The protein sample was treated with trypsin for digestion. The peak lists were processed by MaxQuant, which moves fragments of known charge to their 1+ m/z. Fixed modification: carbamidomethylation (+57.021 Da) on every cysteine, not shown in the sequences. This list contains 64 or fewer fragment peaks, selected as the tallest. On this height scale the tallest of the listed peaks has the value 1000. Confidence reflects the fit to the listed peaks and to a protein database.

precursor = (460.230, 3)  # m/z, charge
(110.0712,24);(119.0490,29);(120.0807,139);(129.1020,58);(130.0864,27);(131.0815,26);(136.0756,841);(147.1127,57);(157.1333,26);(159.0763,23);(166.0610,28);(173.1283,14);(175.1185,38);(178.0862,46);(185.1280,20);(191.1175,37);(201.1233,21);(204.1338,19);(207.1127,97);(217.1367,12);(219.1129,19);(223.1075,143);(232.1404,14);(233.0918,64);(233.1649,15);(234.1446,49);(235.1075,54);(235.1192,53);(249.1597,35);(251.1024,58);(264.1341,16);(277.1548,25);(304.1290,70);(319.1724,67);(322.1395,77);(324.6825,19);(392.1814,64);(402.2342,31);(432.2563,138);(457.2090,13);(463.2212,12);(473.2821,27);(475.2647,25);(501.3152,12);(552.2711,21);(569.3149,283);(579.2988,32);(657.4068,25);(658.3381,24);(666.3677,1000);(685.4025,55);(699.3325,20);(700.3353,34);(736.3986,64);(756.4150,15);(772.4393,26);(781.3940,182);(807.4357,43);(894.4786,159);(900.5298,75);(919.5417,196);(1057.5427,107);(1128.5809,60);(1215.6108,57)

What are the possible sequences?
1. YSAYLDPHLSGR: 99%

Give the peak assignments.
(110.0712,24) H immonium;(119.0490,29) ?;(120.0807,139) ?;(129.1020,58) ?;(130.0864,27) ?;(131.0815,26) int(SA-CO);(136.0756,841) Y immonium;(147.1127,57) ?;(157.1333,26) ?;(159.0763,23) int(SA);(166.0610,28) ?;(173.1283,14) int(LS-CO);(175.1185,38) y1;(178.0862,46) ?;(185.1280,20) ?;(191.1175,37) ?;(201.1233,21) int(LS);(204.1338,19) ?;(207.1127,97) int(AY-CO);(217.1367,12) ?;(219.1129,19) ?;(223.1075,143) a2;(232.1404,14) y2;(233.0918,64) b2-H2O;(233.1649,15) ?;(234.1446,49) ?;(235.1075,54) int(AY);(235.1192,53) int(PH);(249.1597,35) int(YL-CO);(251.1024,58) b2;(264.1341,16) ?;(277.1548,25) int(YL);(304.1290,70) b3-H2O;(319.1724,67) y3;(322.1395,77) b3;(324.6825,19) y6-H2O^2;(392.1814,64) int(YLD);(402.2342,31) ?;(432.2563,138) y4;(457.2090,13) ?;(463.2212,12) int(AYLD);(473.2821,27) ?;(475.2647,25) ?;(501.3152,12) ?;(552.2711,21) ?;(569.3149,283) y5;(579.2988,32) ?;(657.4068,25) ?;(658.3381,24) ?;(666.3677,1000) y6;(685.4025,55) ?;(699.3325,20) ?;(700.3353,34) ?;(736.3986,64) ?;(756.4150,15) ?;(772.4393,26) ?;(781.3940,182) y7;(807.4357,43) ?;(894.4786,159) y8;(900.5298,75) ?;(919.5417,196) ?;(1057.5427,107) y9;(1128.5809,60) y10;(1215.6108,57) y11

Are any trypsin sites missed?
Count: 0.

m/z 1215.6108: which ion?
It is y11 at m/z 1215.6108: the last 11 residues (SAYLDPHLSGR), charge 1+.